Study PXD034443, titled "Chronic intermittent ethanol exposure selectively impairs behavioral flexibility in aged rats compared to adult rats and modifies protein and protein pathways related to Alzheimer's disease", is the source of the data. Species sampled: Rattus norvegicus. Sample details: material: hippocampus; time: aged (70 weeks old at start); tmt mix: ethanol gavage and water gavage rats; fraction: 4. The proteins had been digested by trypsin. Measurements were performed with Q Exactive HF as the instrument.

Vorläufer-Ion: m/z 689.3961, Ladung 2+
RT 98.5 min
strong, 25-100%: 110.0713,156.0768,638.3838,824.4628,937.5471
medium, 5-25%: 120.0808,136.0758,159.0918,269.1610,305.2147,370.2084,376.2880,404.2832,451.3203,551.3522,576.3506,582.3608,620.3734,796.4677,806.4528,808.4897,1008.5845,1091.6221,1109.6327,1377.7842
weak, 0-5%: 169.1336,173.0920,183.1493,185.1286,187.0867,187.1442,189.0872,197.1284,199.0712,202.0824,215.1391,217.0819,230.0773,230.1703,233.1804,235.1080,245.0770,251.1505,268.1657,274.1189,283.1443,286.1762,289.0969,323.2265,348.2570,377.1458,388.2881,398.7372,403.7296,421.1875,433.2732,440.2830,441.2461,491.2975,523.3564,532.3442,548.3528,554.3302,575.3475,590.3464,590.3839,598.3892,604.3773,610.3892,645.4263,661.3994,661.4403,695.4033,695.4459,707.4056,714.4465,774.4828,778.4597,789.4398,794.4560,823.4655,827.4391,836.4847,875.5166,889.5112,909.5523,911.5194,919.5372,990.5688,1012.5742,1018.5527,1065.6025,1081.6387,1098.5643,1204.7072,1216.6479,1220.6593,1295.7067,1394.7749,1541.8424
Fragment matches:
imm(H): 110.0713
imm(F): 120.0808
y1: 156.0768
imm(W): 159.0918
int. AT: 173.0920
int. LA: 185.1286
int. TL-CO: 187.1442
int. TL-H2O: 197.1284
int. TL: 215.1391
int. FS: 235.1080
y2-H2O: 251.1505
int. LAT-H2O: 268.1657
y2: 269.1610
int. SW: 274.1189
int. LAT: 286.1762
whole tag: 305.2147
y3: 370.2084
a1: 376.2880
b1: 404.2832
int. FSW: 421.1875
y4: 441.2461
a2: 523.3564
b2: 551.3522
y5: 554.3302
a3: 610.3892
b3-H2O: 620.3734
b3: 638.3838
a4: 796.4677
b4-H2O: 806.4528
b4: 824.4628
y7: 827.4391
a5: 909.5523
b5-H2O: 919.5372
b5: 937.5471
b6-H2O: 990.5688
b6: 1008.5845
a7: 1081.6387
b7-H2O: 1091.6221
b7: 1109.6327
b8-H2O: 1204.7072
precursor: 1377.7842
What it could be: {"(tmtpro)-VFSWLATLH": "99%"}
Elemental formula: C61[13C]7H101N13[15N]2O15
Monoisotopic mass: 1376.7777 Da
Bonds covered: 8 of 8
Measured neutral mass: 1376.778 Da